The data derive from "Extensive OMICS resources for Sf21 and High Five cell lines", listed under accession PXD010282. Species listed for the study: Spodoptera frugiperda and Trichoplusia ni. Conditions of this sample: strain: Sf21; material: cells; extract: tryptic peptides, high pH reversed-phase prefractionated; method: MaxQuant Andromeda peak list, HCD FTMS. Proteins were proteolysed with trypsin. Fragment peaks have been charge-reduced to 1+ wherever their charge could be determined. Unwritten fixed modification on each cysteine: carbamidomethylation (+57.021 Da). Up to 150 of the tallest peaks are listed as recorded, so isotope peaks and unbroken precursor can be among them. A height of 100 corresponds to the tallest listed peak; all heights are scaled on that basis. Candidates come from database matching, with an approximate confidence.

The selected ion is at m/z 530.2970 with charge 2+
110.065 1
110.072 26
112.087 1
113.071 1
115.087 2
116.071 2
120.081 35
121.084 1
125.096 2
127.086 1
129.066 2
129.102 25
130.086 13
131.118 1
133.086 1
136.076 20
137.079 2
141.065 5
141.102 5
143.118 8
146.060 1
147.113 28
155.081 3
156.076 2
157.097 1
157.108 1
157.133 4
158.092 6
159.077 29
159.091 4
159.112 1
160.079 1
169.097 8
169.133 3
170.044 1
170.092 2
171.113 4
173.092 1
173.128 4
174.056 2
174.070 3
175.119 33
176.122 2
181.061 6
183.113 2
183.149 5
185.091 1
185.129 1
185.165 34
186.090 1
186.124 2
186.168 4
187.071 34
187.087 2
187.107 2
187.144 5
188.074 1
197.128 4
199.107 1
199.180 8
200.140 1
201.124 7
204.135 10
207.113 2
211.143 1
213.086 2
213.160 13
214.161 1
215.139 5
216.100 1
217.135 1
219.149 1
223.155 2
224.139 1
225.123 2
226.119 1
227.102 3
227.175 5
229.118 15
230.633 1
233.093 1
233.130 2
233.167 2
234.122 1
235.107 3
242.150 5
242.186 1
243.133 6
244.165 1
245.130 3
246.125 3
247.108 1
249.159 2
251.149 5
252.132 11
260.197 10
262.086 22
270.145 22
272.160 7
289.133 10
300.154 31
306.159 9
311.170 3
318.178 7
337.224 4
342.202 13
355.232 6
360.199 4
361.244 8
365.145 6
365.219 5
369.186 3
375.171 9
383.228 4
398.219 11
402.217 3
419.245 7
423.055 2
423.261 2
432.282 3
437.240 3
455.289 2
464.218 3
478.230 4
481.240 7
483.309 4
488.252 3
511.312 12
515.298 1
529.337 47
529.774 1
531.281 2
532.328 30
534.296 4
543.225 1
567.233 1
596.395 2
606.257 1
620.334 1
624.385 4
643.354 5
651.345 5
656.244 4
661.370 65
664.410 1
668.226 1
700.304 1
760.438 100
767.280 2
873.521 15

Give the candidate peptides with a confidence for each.
DAIVELIMR (99%)

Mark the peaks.
- y1, 175.12
- y2, 306.16
- y3, 419.25
- y4, 532.33
- y5, 661.37
- y6, 760.44
- y7, 873.52
- b2, 187.07
- b3, 300.15
- y1-H2O, 157.11
- y1-NH3, 158.09
- y2-NH3, 289.13
- y3-NH3, 402.22
- y4-NH3, 515.30
- y5-H2O, 643.35
- a2, 159.08
- a3, 272.16
- internal IVE, 342.20
- internal IVEL, 455.29
- immonium R-NH3, 112.09
- a2 13C, 160.08
- y1 13C, 176.12

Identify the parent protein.
Protein unc-45 homolog B (LOC118274680, A0A2H1V0Z9, Spodoptera frugiperda), residues 301 to 309.